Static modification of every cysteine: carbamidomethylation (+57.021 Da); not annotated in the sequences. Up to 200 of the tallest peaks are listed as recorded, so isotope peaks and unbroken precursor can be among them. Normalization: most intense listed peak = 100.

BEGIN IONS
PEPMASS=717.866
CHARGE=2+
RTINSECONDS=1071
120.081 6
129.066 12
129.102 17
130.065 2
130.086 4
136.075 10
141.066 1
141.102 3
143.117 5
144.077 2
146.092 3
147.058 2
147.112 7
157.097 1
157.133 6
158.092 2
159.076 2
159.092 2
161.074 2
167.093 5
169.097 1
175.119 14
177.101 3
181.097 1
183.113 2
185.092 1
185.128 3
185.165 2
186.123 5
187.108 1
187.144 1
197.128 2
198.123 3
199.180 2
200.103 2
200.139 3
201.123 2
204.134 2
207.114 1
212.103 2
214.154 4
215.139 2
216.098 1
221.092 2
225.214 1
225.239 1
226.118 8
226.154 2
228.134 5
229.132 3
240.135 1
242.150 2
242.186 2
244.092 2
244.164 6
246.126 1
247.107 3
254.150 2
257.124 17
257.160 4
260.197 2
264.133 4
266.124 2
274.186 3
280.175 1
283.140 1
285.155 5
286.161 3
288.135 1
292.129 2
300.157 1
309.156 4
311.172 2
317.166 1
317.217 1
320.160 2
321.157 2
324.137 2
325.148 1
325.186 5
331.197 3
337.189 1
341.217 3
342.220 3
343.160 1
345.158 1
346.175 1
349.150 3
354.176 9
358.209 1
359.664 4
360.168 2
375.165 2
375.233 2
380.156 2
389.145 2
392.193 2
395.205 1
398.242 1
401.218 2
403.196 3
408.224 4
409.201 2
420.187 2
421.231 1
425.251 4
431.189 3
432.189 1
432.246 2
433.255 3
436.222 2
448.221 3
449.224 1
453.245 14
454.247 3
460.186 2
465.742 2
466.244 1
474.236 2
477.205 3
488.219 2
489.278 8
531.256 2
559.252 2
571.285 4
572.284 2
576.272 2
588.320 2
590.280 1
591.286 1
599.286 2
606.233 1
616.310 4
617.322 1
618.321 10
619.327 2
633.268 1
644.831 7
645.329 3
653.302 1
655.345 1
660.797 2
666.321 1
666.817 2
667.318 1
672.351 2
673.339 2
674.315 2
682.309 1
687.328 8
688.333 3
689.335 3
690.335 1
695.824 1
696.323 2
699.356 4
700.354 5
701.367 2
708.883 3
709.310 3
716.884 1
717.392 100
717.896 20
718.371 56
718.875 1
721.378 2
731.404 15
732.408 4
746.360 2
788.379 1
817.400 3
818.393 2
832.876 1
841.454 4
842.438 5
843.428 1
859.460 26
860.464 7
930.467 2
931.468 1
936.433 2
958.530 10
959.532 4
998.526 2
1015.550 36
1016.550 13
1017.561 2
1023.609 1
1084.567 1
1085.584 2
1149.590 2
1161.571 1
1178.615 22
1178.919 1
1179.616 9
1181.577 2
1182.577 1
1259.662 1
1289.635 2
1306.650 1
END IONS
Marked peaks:
- 175.119: y1
- 274.186: y2
- 375.233: y3
- 489.278: y4
- 618.321: y5
- 731.404: y6
- 859.460: y7
- 958.530: y8
- 1015.550: y9
- 1178.615: y10
- 129.066: b2
- 257.124: b3
- 420.187: b4
- 477.205: b5
- 576.272: b6
- 158.092: y1-17
- 257.160: y2-17
- 358.209: y3-17
- 841.454: y7-18
- 842.438: y7-17
- 421.231: y7-18^2+
- 998.526: y9-17
- 1289.635: y11-17
- 644.831: y11-18^2+
- 460.186: b5-17
- 559.252: b6-17
- 229.132: a3
- 392.193: a4
- 129.102: internal GV-28
- 157.097: internal GV
- 183.113: internal TV-18
- 200.103: internal AQ
- 200.139: internal VQ-28
- 201.123: internal TV
- 214.154: internal QL-28
- 216.098: internal NT
- 221.092: internal YG
- 228.134: internal VQ
- 242.150: internal QL
- 244.092: internal EN
- 264.133: internal QY-28
- 285.155: internal GVQ
- 292.129: internal QY
- 320.160: internal YGV
- 341.217: internal VQL
- 349.150: internal QYG
- 398.242: internal GVQL
- 448.221: internal QYGV
- 136.075: imm Y
- 449.224: internal QYGV M+1
- 619.327: y5 M+1
- 645.329: y11-18^2+ M+1
- 732.408: y6 M+1
- 860.464: y7 M+1
- 959.532: y8 M+1
- 1016.550: y9 M+1
- 1017.561: y9 M+2
- 1179.616: y10 M+1
First choice: GAQYGVQLENTVR
Probability: 90%
Lower-ranked matches: none close
Formula: C61H99N19O21; Matched intensity: 40%; Measured neutral mass: 1433.717 Da; Residues whose order the peaks leave open: G1-A2

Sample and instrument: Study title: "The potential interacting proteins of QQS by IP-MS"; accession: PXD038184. The analysed material came from Arabidopsis thaliana. The study looks for proteins that interact with QQS during Arabidopsis pollen development. Anther proteins from wild type and from plants overexpressing tagged QQS (35S:QQS-Flag or 35S:QQS-GFP) at flower stages 12-15 were immunoprecipitated with anti-Flag or GFP-Trap beads and analysed by mass spectrometry. Sample conditions: material: anthers; time: flower stage 12-15; extract: immunoprecipitate. Digest: trypsin. Run on LTQ, fragmented with HCD.